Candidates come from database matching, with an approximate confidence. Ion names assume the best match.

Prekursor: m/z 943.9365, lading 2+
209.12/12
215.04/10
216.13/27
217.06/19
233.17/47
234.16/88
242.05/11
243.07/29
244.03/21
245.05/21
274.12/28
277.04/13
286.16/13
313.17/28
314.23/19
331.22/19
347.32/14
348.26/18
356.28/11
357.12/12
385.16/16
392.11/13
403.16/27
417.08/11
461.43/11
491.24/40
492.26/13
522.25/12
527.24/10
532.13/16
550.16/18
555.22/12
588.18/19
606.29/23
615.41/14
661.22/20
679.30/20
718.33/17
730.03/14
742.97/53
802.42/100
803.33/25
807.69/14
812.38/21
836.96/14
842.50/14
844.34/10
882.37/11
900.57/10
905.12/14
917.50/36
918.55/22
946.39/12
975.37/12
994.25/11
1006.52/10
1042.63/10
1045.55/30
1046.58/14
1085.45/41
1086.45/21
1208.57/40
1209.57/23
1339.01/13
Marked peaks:
234.16,y2 +SK
347.32,y3 +I
491.24,y5 +GS
606.29,y6 +D
802.42,y8 +PV
917.50,y9 +D
1045.55,y10 +K
1208.57,y11 +Y
742.97,y13^2+ +FE
807.69,y14^2+ +E
900.57,y16^2+ +AD
274.12,b3 +SAD
403.16,b4 +E
550.16,b5 +F
679.30,b6 +E
1085.45,b9 +YKD
216.13,y2-H2O
385.16,b4-H2O
532.13,b5-H2O
661.22,b6-H2O
522.25,a5
492.26,y5 isotope
803.33,y8 isotope
918.55,y9 isotope
1046.58,y10 isotope
1086.45,b9 isotope
1209.57,y11 isotope
Best hit: SADEFEYKDPVDGSISK
Estimated probability: 99%
Mass error: +0.2 ppm
Intensity explained: 58%
Bond coverage: 12 of 16
Precursor neutral mass: 1885.858 Da
Peptide ends: one end was not made by the enzyme
Residues the ladder does not order: A2-D3, P10-V11, G13-S14, S16-K17

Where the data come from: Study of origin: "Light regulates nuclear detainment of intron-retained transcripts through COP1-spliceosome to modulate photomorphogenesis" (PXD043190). Species sampled: Arabidopsis thaliana. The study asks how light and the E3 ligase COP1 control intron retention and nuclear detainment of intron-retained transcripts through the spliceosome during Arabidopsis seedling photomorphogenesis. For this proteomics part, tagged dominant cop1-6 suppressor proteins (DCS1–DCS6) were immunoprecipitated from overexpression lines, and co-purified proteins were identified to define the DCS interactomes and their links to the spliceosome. Enzymatic digestion was performed using trypsin. Spectra from Orbitrap Fusion, fragmentation method HCD. Low-resolution MS/MS; allow 0.5 m/z on fragment masses.